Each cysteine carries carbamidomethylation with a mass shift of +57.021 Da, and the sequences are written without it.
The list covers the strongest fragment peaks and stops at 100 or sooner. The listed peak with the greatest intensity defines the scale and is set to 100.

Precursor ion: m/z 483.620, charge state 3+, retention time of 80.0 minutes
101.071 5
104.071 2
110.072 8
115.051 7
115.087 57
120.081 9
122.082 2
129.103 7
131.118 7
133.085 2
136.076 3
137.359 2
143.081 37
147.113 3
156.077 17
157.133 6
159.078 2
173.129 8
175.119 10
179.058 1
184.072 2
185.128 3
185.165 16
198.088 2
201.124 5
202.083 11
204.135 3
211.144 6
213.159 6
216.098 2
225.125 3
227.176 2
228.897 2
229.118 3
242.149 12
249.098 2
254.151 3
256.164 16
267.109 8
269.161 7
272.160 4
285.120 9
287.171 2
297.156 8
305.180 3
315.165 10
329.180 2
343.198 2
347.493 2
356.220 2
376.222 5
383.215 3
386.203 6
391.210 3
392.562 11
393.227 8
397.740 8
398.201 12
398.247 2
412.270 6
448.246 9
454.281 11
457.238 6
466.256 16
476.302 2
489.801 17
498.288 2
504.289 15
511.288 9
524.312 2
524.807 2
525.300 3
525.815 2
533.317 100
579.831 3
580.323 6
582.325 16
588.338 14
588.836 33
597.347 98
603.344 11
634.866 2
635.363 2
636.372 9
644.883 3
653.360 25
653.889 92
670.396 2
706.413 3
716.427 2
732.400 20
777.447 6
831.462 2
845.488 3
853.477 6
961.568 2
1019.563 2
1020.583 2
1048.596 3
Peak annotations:
y(1): 175.119
y(3): 383.215
y(7)^2+: 397.740
y(8)^2+: 454.281
y(9)^2+: 489.801
y(10)^2+: 533.317
y(11)^2+: 597.347
y(12)^2+: 653.889
b(1): 143.081
b(2): 256.164
y(6)-17: 706.413
y(7)-17: 777.447
y(9)-17: 961.568
y(10)-17: 1048.596
y(10)-18^2+: 524.312
y(11)-18^2+: 588.338
y(11)-17^2+: 588.836
y(12)-18^2+: 644.883
a(1): 115.087
int. AL-28: 157.133
int. SA: 159.078
int. AL: 185.128
int. QS-18: 198.088
int. QS: 216.098
int. LQ: 242.149
int. SAL-18: 254.151
int. SAL: 272.160
int. LQS: 329.180
int. SALA: 343.198
int. AAIR: 412.270
immonium Q: 101.071
immonium H: 110.072
Call: [Carbamyl]-VLQSALAAIRHAR - 0.99
Modified residues: carbamylation on the N-terminus | Theoretical neutral mass: 1447.8372 Da | Source protein: Interleukin enhancer-binding factor 2 (ILF2, Q12905) | Order taken from the database: A7-R10, H11-A12

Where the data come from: The sample was sourced from Homo sapiens. Sample conditions: strain: U2OS; treatment: hydroxyurea; time: 24 h; extract: His10-SUMO-2 conjugate purification (denaturing). Cleavage enzyme: trypsin. Ion dissociation was performed by HCD.